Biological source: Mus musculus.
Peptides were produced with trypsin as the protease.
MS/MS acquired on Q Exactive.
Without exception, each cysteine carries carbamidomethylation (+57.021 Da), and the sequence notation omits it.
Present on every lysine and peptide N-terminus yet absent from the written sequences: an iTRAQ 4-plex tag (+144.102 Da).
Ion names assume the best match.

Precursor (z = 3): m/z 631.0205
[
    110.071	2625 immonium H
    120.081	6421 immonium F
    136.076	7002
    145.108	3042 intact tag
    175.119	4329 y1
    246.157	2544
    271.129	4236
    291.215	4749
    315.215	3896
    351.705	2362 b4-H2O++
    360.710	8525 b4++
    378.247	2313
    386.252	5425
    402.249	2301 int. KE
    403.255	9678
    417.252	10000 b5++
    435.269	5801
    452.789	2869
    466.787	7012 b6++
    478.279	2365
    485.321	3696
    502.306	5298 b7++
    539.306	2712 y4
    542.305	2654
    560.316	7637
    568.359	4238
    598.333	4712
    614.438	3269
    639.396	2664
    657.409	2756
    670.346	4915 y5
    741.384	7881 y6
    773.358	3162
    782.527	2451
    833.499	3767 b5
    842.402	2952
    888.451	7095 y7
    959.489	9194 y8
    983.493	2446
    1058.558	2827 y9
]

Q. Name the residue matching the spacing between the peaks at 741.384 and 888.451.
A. A difference of 147.067 is observed; it matches phenylalanine (F), residue mass 147.068.

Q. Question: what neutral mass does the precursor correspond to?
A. 1890.040 Da, the result of (m/z minus 1.00728) times 3.

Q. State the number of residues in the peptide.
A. The peptide has 14 residues.

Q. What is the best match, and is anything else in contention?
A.
1. SKESLVAFAMQHVR - 99%

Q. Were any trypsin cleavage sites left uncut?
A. Yes, 1; the enzyme did not cut after K2.